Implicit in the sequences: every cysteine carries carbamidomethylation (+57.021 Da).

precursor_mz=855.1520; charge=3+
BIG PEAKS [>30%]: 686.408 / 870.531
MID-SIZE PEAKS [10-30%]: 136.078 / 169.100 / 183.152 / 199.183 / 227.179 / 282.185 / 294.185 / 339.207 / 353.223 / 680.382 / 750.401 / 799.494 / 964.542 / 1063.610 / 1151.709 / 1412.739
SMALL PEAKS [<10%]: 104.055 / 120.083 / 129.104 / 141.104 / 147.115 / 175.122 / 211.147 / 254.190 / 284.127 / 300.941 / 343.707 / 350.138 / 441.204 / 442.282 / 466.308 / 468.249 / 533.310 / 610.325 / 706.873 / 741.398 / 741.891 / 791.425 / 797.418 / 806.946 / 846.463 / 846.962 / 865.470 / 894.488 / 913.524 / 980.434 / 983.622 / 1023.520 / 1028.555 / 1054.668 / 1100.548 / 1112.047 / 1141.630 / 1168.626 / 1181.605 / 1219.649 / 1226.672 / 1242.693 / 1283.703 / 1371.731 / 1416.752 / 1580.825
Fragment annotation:
m/z 175.12: y1
m/z 442.28: y4
m/z 686.41: y6
m/z 343.71: y6²⁺
m/z 799.49: y7
m/z 870.53: y8
m/z 983.62: y9
m/z 1151.71: y11
m/z 227.18: b2
m/z 865.47: b8
m/z 964.54: b9
m/z 1063.61: b10
m/z 1226.67: b11
m/z 1283.70: b12
m/z 1412.74: b13
m/z 706.87: b13²⁺
m/z 1580.83: b15
m/z 199.18: a2
m/z 141.10: int(PA-CO)
m/z 169.10: int(PA)
m/z 183.15: int(LP-CO)
m/z 211.15: int(LP)
m/z 282.19: int(PAI)
m/z 284.13: int(GEP)
m/z 350.14: int(YGE)
m/z 353.22: int(PAIA)
m/z 466.31: int(PAIAL)
m/z 104.06: Imm-M
m/z 120.08: Imm-F
m/z 136.08: Imm-Y
Peptide call: IILMGEHAVVYGEPAIALPFPAVR [99%]
Mods: none
Formula: C121H191N29O30S
Monoisotopic mass: 2562.4032 Da
Precursor mass error: +12.1 ppm
Intensity explained: 66%
Bonds covered: 13 of 23
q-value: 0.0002
Protein match: Mevalonate kinase (mvk, A0AAW9K5N4)
Position in protein: 16-39
Taxon: Carnobacterium maltaromaticum
Precursor neutral mass: 2562.434 Da

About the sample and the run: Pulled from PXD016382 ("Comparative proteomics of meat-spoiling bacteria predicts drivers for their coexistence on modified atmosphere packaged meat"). Sample details: material: bacterial cells; medium: meat simulation medium; time: exponential growth phase. Protein cleavage by trypsin. Recorded with HCD fragmentation (instrument: Q Exactive HF-X).